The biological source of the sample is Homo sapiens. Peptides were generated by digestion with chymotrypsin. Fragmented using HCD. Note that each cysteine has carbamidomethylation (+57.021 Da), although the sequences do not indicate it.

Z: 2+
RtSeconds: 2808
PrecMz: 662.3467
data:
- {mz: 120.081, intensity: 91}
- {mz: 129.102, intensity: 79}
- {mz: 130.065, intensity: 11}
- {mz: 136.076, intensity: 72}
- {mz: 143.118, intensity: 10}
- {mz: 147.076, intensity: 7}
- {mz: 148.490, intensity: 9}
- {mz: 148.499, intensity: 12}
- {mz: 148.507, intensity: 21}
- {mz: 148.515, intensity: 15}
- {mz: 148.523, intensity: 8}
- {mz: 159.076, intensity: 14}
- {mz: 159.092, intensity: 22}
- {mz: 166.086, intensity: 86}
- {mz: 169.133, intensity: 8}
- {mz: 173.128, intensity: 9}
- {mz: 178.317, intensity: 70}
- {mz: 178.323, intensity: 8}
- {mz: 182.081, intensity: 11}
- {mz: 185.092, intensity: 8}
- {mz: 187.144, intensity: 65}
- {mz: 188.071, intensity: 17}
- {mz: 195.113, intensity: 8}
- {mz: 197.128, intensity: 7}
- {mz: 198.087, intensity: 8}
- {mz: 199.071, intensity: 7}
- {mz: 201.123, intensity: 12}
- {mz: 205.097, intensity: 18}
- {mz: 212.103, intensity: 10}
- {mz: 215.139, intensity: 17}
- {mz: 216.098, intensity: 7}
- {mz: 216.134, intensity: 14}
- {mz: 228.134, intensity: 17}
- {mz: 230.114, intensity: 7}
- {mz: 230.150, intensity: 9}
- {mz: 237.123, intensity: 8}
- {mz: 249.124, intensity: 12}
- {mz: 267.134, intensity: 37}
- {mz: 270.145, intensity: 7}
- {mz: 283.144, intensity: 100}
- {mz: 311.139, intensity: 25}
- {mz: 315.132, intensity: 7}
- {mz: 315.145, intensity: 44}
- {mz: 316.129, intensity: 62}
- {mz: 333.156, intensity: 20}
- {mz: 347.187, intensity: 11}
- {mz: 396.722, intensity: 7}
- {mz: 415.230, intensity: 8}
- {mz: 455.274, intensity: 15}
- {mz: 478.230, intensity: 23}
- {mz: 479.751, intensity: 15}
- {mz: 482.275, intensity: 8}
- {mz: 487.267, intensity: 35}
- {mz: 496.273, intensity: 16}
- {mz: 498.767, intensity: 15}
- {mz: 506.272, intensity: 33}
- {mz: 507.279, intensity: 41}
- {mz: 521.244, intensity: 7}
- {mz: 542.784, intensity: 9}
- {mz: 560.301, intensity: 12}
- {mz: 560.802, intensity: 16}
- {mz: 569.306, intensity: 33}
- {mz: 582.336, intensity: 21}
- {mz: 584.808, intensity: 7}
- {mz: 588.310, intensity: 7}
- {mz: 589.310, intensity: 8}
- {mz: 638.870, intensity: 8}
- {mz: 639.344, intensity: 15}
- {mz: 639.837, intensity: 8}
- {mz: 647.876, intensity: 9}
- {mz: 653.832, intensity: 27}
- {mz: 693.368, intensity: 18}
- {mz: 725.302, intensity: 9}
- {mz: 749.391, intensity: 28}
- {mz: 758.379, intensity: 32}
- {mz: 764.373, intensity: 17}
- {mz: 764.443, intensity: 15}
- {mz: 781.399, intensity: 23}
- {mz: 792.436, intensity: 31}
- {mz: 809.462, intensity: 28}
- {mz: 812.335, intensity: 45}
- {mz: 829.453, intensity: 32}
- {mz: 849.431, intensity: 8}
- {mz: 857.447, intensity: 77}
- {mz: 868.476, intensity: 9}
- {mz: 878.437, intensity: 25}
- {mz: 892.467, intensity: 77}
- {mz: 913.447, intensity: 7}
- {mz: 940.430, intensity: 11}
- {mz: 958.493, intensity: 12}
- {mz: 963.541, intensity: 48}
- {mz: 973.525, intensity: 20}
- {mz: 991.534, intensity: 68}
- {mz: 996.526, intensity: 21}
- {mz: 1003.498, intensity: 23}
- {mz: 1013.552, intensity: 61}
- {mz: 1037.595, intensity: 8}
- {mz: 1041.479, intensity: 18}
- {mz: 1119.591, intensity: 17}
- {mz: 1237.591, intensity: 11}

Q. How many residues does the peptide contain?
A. Peptide length = 10 residues.

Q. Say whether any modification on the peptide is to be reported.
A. The answer is no.

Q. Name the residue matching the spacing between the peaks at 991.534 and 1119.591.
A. Gap: 128.057 | Match: glutamine (Q) | Residue mass: 128.059

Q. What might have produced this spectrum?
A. FYPREAKVQW
Confidence in the match: 99%

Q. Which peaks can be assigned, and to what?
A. 120.081 immonium F | 136.076 immonium Y | 159.092 immonium W | 205.097 y1 | 283.144 a2 | 311.139 b2 | 315.145 y2-H2O | 316.129 y2-NH3 | 333.156 y2 | 487.267 b8-H2O²⁺ | 496.273 b8²⁺ | 498.767 y8-NH3²⁺ | 507.279 y8²⁺ | 560.301 b9²⁺ | 560.802 b9²⁺ 13C | 582.336 internal PREAK | 653.832 prec-NH3²⁺ | 764.373 b6 | 892.467 b7 | 963.541 a8 | 973.525 b8-H2O | 991.534 b8 | 996.526 y8-NH3 | 1013.552 y8 | 1119.591 b9